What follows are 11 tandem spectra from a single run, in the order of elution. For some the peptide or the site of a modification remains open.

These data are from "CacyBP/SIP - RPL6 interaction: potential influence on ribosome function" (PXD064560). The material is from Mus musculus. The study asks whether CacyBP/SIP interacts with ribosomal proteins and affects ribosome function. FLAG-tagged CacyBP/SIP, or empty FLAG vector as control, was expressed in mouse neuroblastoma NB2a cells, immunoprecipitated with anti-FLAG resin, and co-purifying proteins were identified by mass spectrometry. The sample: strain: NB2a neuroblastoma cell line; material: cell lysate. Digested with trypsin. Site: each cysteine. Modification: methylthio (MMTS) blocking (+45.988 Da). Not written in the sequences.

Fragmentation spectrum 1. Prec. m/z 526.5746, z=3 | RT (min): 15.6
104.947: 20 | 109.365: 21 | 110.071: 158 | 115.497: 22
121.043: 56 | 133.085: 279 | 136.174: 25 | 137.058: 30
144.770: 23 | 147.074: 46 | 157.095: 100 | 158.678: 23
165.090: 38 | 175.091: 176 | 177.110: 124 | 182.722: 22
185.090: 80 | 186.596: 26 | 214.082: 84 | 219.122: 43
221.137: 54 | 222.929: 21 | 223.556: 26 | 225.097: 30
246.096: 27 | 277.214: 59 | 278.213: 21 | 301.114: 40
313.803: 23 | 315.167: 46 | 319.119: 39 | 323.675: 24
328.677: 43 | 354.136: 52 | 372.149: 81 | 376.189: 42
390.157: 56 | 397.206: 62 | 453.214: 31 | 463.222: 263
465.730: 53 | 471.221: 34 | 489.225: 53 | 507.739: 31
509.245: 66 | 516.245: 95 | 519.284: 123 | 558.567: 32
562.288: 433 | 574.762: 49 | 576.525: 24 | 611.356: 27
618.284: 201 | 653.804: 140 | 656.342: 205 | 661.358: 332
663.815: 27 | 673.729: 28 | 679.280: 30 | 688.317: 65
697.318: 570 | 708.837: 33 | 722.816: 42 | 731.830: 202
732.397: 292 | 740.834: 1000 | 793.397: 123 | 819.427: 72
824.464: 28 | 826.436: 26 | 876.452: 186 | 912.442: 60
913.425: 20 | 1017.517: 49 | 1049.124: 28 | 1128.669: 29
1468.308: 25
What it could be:
1) PSSASMSHHHSSGLR (99%)
Calculated monoisotopic mass: 1576.7165 Da; Precursor error: -9.2 ppm; Bonds covered: 10 of 14; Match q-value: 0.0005; Protein: Peripherin (Prph, P15331); Organism: Mus musculus; Order taken from the database: S11-R15
Ion assignments:
110.071	Imm-H
157.095	a2
185.090	b2
225.097	int. SH
328.677	y6^2
397.206	y7^2
465.730	y8^2
509.245	y9^2
519.284	y5
574.762	y10^2
618.284	y11^2
653.804	y12^2
656.342	y6
688.317	y13-H2O^2
697.318	y13^2
731.830	y14-H2O^2
740.834	y14^2
793.397	y7
912.442	y8-H2O
913.425	y8-NH3

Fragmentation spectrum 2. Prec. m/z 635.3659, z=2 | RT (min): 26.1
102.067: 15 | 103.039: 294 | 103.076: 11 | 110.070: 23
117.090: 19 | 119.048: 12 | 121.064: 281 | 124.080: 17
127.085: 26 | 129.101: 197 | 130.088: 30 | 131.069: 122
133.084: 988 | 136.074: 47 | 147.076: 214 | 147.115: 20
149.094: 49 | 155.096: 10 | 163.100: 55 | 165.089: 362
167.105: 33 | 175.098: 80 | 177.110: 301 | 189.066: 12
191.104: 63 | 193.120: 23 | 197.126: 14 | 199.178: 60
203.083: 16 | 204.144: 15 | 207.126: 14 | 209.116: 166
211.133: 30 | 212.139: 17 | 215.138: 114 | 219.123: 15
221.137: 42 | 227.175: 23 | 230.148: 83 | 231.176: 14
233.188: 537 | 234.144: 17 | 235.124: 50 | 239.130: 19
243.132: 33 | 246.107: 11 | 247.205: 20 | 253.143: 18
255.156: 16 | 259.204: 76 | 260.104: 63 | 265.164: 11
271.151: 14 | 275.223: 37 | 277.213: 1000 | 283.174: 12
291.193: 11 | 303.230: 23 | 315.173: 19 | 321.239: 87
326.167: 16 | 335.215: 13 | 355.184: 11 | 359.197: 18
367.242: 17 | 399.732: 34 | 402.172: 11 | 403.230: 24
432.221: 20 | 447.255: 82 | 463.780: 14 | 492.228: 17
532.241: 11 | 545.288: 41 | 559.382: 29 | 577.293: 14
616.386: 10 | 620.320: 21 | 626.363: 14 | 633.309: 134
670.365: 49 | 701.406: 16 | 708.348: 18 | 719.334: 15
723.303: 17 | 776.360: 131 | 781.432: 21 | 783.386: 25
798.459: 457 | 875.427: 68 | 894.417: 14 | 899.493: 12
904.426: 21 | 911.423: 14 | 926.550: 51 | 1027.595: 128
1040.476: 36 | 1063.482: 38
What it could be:
1) EITKPLRPMGK (90%)
Calculated monoisotopic mass: 1268.7275 Da; Precursor error: -8.1 ppm; Bonds covered: 5 of 10; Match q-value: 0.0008; Protein: Eukaryotic translation initiation factor 4 gamma 1 (Eif4g1, Q6NZJ6); Organism: Mus musculus; Order taken from the database: E1-I2, L6-R7, P8-K11
Ion assignments:
129.101	y1-H2O
130.088	y1-NH3
215.138	a2
243.132	b2
326.167	b3-H2O
399.732	y7^2
432.221	y4
463.780	y8^2
626.363	prec-H2O^2
701.406	y6
781.432	y7-NH3
798.459	y7
926.550	y8
1027.595	y9

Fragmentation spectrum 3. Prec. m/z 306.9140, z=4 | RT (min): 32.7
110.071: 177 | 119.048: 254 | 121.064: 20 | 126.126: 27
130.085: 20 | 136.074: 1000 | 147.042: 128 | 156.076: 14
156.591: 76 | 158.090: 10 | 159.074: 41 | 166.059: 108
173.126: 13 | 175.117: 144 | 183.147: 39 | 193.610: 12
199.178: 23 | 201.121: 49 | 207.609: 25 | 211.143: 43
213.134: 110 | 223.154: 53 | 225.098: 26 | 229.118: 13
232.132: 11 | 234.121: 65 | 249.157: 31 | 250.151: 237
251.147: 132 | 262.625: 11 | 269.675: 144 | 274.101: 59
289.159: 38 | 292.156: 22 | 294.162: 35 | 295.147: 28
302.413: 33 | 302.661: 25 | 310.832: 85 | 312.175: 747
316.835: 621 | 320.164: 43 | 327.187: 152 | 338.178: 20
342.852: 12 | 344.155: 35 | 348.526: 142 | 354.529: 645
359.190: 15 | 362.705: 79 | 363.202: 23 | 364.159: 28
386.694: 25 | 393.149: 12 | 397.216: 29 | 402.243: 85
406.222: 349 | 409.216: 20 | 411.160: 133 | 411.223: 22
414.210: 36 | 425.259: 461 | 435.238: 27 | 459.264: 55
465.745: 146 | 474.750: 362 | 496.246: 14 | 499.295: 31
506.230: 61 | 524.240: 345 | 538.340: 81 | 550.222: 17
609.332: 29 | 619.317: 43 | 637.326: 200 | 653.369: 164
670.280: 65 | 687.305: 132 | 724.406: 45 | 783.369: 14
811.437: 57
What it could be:
1) YIHSADIIHR (99%)
Calculated monoisotopic mass: 1223.6411 Da; Precursor error: -11.6 ppm; Bonds covered: 9 of 9; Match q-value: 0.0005; Protein: Mitogen-activated protein kinase 14 (Mapk14, P47811); Organism: Mus musculus; Order taken from the database: none
Ion assignments:
110.071	Imm-H
136.074	Imm-Y
156.591	y2^2
158.090	y1-NH3
159.074	int. SA
175.117	y1
201.121	int. DI-CO
207.609	b3^2
213.134	y3^2
223.154	int. IH-CO
225.098	int. HS
229.118	int. DI
249.157	a2
251.147	int. IH
269.675	y4^2
274.101	int. SAD
294.162	y2-H2O
295.147	y2-NH3
302.413	prec-H2O^4
302.661	prec-NH3^4
312.175	y2
316.835	y8^3
327.187	y5^2
338.178	int. IHS
344.155	b6^2
354.529	y9^3
362.705	y6^2
397.216	y7-H2O^2
406.222	y7^2
409.216	int. IHSA
411.160	int. HSAD
414.210	b3
425.259	y3
465.745	y8-H2O^2
474.750	y8^2
538.340	y4
653.369	y5
687.305	b6
724.406	y6
811.437	y7

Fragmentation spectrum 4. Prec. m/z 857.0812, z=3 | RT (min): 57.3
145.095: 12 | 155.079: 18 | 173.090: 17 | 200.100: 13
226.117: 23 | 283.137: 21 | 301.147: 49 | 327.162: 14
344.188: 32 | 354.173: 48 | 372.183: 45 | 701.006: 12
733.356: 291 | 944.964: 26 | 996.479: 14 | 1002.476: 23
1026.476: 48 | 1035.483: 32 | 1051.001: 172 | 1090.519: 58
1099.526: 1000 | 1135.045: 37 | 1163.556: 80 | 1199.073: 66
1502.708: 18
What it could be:
1) ATAGAPPDSSLVTYELHSRPEQDK (90%)
Calculated monoisotopic mass: 2568.2456 Da; Precursor error: -9.3 ppm; Bonds covered: 10 of 23; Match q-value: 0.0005; Protein: Dynactin subunit 2 (Dctn2, Q99KJ8); Organism: Mus musculus; Order taken from the database: A1-T2, S9-V12, T13-L16, H17-E21, Q22-K24
Ion assignments:
145.095	a2
155.079	b2-H2O
173.090	b2
200.100	int. AGA
226.117	b3-H2O
283.137	b4-H2O
301.147	b4
344.188	a5
354.173	b5-H2O
372.183	b5
944.964	y16^2
996.479	y8
1002.476	y17^2
1051.001	y18^2
1090.519	b21^2
1099.526	y19^2
1135.045	y20^2
1163.556	y21^2
1199.073	y22^2
1502.708	y12

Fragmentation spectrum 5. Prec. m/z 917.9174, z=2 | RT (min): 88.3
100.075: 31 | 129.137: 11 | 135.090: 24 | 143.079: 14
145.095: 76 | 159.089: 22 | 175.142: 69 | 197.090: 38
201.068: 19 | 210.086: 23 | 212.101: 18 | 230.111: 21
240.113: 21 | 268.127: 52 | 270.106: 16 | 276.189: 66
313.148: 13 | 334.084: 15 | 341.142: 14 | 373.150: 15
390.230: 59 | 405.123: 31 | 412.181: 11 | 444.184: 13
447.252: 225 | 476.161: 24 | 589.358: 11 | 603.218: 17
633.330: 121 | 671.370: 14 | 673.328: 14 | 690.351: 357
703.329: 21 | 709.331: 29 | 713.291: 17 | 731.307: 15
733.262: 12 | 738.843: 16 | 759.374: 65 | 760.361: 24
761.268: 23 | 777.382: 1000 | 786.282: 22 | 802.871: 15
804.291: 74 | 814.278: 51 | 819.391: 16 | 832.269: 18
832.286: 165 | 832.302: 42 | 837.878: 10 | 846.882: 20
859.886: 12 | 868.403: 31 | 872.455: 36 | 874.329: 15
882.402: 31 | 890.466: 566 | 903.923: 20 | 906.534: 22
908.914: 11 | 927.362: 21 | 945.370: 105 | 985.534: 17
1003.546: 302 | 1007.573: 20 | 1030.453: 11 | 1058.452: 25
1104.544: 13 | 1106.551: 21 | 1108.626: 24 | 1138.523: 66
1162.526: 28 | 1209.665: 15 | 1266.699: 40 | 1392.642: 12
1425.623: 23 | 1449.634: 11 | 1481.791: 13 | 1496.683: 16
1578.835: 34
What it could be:
1) SPDGPSCAALLCSVVPAR (60%)
2) anything else (40%)
Ion assignments:
759.374	y7-H2O
760.361	y7-NH3
761.268	b8
777.382	y7
814.278	b9-H2O
832.302	b9
872.455	y8-H2O
890.466	y8
908.914	prec-H2O^2
927.362	b10-H2O
945.370	b10
985.534	y9-H2O
1003.546	y9
1058.452	b11

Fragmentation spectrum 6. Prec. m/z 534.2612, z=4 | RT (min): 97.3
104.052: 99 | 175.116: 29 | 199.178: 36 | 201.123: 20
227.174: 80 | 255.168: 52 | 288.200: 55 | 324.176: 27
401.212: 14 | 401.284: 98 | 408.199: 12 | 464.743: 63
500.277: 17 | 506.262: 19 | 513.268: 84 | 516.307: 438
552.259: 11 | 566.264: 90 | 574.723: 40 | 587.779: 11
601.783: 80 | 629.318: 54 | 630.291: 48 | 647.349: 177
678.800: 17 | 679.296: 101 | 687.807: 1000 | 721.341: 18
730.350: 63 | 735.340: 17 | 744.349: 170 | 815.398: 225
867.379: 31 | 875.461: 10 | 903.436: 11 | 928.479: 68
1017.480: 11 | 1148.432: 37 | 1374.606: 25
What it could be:
1) LITDHHWNNAGDLMDLIR (99%)
Calculated monoisotopic mass: 2133.0426 Da; Precursor error: -12.6 ppm; Bonds covered: 12 of 17; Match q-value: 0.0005; Protein: Translation initiation factor eIF2B subunit beta (Eif2b2, Q99LD9); Organism: Mus musculus; Order taken from the database: T3-W7
Ion assignments:
104.052	Imm-M
175.116	y1
199.178	a2
227.174	b2
288.200	y2
324.176	y5^2
401.284	y3
516.307	y4
566.264	b9^2
601.783	b10^2
630.291	b11^2
647.349	y5
678.800	b12-H2O^2
679.296	b12-NH3^2
687.807	b12^2
735.340	b13-H2O^2
744.349	b13^2
867.379	b15^2
875.461	y7
903.436	b7
1017.480	b8
1374.606	b12

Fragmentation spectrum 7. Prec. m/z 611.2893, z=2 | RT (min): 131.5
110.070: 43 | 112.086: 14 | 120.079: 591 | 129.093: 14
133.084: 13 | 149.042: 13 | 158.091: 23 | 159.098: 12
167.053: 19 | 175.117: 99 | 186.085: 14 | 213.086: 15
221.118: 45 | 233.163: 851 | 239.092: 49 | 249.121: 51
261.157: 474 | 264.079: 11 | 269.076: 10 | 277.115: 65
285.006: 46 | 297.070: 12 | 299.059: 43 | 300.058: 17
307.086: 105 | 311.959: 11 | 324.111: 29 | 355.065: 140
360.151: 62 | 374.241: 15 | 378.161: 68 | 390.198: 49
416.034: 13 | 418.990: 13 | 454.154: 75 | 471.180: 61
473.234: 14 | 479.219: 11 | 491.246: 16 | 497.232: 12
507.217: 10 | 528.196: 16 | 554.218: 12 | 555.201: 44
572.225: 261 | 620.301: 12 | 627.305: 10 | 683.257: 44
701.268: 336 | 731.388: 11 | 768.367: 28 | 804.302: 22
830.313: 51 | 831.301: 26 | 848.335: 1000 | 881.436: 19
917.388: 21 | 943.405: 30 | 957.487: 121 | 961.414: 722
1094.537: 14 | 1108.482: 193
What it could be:
1) LFIFETFCR (99%)
Calculated monoisotopic mass: 1220.5722 Da; Precursor error: -6.7 ppm; Bonds covered: 8 of 8; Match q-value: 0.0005; Protein: Eukaryotic translation initiation factor 3 subunit E (Eif3e, P60229); Organism: Mus musculus; Order taken from the database: none
Ion assignments:
112.086	Imm-R-NH3
120.079	Imm-F
158.091	y1-NH3
175.117	y1
233.163	a2
249.121	int. TF
261.157	b2
269.076	int. FC-CO
277.115	int. FE
297.070	int. FC
307.086	y2-NH3
324.111	y2
360.151	int. FET-H2O
374.241	b3
378.161	int. FET
390.198	int. IFE
454.154	y3-NH3
471.180	y3
491.246	int. IFET
554.218	y4-H2O
555.201	y4-NH3
572.225	y4
683.257	y5-H2O
701.268	y5
831.301	y6-NH3
848.335	y6
943.405	y7-H2O
961.414	y7
1108.482	y8

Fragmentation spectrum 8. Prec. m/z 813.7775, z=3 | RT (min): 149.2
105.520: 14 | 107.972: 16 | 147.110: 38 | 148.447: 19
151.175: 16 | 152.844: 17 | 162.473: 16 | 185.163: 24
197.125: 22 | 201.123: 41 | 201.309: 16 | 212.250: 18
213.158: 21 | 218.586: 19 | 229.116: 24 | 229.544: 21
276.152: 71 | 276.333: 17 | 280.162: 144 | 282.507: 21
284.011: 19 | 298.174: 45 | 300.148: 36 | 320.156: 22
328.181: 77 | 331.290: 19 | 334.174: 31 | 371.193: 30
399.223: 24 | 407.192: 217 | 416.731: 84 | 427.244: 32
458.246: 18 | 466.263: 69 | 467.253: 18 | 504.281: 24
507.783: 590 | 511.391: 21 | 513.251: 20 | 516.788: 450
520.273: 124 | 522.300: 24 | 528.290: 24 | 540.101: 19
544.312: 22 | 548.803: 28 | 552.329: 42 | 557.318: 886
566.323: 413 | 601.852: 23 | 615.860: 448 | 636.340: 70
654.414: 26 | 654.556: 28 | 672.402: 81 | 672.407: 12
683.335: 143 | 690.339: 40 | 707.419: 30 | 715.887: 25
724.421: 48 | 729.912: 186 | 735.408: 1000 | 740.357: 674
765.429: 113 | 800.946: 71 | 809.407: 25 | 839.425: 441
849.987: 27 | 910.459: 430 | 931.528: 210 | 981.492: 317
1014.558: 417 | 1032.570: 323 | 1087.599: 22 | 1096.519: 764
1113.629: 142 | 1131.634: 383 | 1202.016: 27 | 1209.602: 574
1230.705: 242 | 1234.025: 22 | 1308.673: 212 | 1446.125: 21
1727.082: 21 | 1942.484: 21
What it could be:
1) ALSHLNVPVTVVLDAAVGYIMEK (99%)
Calculated monoisotopic mass: 2438.3243 Da; Precursor error: -5.6 ppm; Bonds covered: 18 of 22; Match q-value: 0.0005; Protein: Translation initiation factor eIF2B subunit alpha (Eif2b1, Q99LC8); Organism: Mus musculus; Order taken from the database: A1-L5
Ion assignments:
147.110	y1
185.163	int. VL-CO
197.125	int. VP
201.123	int. LS
213.158	int. VL
229.116	int. LD
276.152	y2
280.162	int. PVT-H2O
298.174	int. PVT
320.156	int. VGY
328.181	int. VLD
334.174	int. GYI
407.192	y3
416.731	b8^2
466.263	b9^2
504.281	b5-H2O
507.783	b10-H2O^2
516.788	b10^2
520.273	y4
522.300	b5
557.318	b11-H2O^2
566.323	b11^2
615.860	b12^2
636.340	b6
672.407	b13^2
683.335	y5
729.912	b14^2
735.408	b7
740.357	y6
765.429	b15^2
800.946	b16^2
839.425	y7
910.459	y8
931.528	b9
981.492	y9
1014.558	b10-H2O
1032.570	b10
1096.519	y10
1113.629	b11-H2O
1131.634	b11
1209.602	y11
1230.705	b12
1308.673	y12

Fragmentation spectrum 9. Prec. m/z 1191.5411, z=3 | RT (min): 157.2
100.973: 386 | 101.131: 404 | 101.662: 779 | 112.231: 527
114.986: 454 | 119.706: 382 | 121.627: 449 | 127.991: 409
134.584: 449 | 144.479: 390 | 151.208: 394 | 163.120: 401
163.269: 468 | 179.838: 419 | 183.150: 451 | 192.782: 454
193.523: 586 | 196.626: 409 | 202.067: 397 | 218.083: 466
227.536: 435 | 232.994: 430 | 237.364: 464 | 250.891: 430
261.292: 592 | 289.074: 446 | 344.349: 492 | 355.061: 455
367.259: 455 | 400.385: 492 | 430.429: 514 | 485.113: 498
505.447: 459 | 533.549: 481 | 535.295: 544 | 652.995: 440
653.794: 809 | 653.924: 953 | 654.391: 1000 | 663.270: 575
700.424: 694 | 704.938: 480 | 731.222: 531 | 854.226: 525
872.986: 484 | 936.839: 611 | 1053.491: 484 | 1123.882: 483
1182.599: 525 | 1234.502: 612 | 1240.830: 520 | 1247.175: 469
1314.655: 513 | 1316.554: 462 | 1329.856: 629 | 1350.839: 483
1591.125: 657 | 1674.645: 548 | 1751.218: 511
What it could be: no reliable match

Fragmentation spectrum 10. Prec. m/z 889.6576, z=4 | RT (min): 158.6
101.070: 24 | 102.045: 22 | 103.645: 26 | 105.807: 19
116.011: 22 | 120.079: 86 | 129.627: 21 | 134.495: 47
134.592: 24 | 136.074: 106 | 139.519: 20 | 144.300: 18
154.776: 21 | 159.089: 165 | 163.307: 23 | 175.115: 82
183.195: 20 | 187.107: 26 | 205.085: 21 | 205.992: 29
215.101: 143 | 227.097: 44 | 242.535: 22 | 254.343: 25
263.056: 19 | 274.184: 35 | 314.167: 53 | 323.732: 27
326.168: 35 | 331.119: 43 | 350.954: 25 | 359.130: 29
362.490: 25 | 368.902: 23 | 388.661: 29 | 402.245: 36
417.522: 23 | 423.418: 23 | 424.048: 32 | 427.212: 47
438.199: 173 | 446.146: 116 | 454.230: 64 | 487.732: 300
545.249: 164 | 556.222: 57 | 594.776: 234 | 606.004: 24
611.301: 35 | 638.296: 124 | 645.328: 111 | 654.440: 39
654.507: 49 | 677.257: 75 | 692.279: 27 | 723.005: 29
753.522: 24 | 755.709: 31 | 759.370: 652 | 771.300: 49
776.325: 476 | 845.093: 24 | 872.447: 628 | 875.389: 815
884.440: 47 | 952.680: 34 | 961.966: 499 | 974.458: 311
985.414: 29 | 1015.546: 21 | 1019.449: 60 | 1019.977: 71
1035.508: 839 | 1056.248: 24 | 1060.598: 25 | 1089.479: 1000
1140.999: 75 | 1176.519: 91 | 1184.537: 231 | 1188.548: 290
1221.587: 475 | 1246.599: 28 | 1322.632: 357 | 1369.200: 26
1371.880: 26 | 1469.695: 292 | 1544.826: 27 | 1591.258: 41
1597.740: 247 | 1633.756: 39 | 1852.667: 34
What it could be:
1) TPEVTCVVVDVSQDDPEVQFTWYINNEQVR (85%)
2) PTEVTCVVVDVSQDDPEVQFTWYINNEQVR (15%)
The peaks leave doubt about the order of one residue pair.
Calculated monoisotopic mass: 3554.6334 Da; Precursor error: -9.0 ppm; Bonds covered: 20 of 29; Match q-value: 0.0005; Order taken from the database: T1-V4, T5-C6, Q13-D15, P16-V18, N26-E27
Ion assignments (first sequence):
101.070	Imm-Q
120.079	Imm-F
136.074	Imm-Y
159.089	Imm-W
175.115	y1
187.107	int. VS
215.101	int. VD
274.184	y2
314.167	y5-H2O^2
326.168	int. PEV
331.119	int. SQD
402.245	y3
427.212	b4
446.146	int. SQDD
611.301	y9^2
645.328	y5
677.257	b6
759.370	y6
776.325	b7
872.447	y7
875.389	b8
961.966	y15^2
974.458	b9
1035.508	y8
1089.479	b10
1140.999	y18^2
1184.537	y19^2
1188.548	b11
1221.587	y9
1322.632	y10
1469.695	y11
1597.740	y12

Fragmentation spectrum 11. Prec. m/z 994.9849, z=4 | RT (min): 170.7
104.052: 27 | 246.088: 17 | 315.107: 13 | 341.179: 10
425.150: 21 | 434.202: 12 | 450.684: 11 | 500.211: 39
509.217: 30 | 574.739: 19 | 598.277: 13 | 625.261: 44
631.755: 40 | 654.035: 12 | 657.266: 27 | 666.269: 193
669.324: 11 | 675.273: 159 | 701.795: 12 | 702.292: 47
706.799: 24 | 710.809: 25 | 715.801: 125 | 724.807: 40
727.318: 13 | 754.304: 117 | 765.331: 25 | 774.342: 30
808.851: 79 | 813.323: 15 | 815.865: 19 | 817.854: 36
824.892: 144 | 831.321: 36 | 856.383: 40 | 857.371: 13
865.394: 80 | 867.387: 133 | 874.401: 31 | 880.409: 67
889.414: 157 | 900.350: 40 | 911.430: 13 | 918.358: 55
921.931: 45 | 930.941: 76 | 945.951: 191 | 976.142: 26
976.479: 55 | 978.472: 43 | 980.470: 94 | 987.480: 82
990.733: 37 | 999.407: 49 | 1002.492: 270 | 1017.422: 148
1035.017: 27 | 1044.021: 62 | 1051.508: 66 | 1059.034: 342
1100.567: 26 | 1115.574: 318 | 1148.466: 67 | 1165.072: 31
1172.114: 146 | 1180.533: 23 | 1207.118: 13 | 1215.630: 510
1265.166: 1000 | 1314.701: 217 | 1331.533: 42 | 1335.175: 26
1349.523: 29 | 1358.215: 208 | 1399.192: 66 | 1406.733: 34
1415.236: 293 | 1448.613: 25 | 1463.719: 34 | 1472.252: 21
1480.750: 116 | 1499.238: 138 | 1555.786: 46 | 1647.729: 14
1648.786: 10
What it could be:
1) EDDKDVESVMNSVVSLLLILEPDKQEALIESLCEK (99%)
Calculated monoisotopic mass: 3975.9618 Da; Precursor error: -12.9 ppm; Bonds covered: 24 of 34; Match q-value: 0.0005; Protein: Eukaryotic translation initiation factor 3 subunit M (Eif3m, Q99JX4); Organism: Mus musculus; Order taken from the database: E1-V6, P22-K24, S31-L32, C33-K35
Ion assignments:
104.052	Imm-M
246.088	int. MN
341.179	int. PDK
425.150	y3
434.202	y7^2
450.684	b8-H2O^2
500.211	b9-H2O^2
509.217	b9^2
574.739	b10^2
598.277	int. PDKQE
625.261	y5
631.755	b11^2
666.269	b12-H2O^2
675.273	b12^2
702.292	b6
715.801	b13-H2O^2
724.807	b13^2
754.304	y6
765.331	b14-H2O^2
774.342	b14^2
808.851	b15-H2O^2
813.323	b7-H2O
817.854	b15^2
824.892	y14^2
831.321	b7
865.394	b16-H2O^2
867.387	y7
874.401	b16^2
880.409	y15-H2O^2
889.414	y15^2
900.350	b8-H2O
918.358	b8
921.931	b17-H2O^2
930.941	b17^2
945.951	y16^2
976.142	b26^3
976.479	b26^3 iso1
978.472	b18-H2O^2
980.470	y8
987.480	b18^2
990.733	prec-NH3^4
999.407	b9-H2O
1002.492	y17^2
1017.422	b9
1035.017	b19-H2O^2
1044.021	b19^2
1051.508	y9
1059.034	y18^2
1100.567	b20^2
1115.574	y19^2
1148.466	b10
1165.072	b21^2
1172.114	y20^2
1180.533	y10
1207.118	y21-NH3^2
1215.630	y21^2
1265.166	y22^2
1314.701	y23^2
1331.533	b12-H2O
1335.175	b24^2
1349.523	b12
1358.215	y24^2
1399.192	b25^2
1406.733	y25-NH3^2
1415.236	y25^2
1448.613	b13
1463.719	b26^2
1472.252	y26-NH3^2
1480.750	y26^2
1499.238	b27^2
1555.786	b28^2
1648.786	y14